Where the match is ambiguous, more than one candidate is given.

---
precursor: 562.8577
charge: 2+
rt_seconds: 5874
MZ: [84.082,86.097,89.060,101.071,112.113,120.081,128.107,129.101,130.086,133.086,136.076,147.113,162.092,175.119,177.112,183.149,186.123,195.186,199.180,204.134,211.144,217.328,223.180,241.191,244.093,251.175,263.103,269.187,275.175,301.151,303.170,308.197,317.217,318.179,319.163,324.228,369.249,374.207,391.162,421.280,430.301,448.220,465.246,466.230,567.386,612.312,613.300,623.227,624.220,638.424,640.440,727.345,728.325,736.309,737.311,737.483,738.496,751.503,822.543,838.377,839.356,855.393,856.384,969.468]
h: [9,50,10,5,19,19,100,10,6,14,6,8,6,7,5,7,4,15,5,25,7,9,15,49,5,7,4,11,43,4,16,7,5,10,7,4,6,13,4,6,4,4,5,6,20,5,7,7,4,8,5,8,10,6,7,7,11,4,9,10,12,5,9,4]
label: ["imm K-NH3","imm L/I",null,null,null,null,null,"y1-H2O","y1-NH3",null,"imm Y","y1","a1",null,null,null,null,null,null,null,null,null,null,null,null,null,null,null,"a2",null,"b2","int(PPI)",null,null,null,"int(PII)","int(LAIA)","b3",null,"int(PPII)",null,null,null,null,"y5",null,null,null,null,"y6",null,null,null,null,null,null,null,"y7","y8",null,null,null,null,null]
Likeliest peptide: [Delta:H(2)C(2)]-YLAIAPPIIK
Match confidence: moderate

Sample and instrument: Sample: Mus musculus. Experimental condition: strain: C57BL/6; material: jejunum enterocytes. Cleaved with trypsin. Tandem mass spectra were obtained by HCD.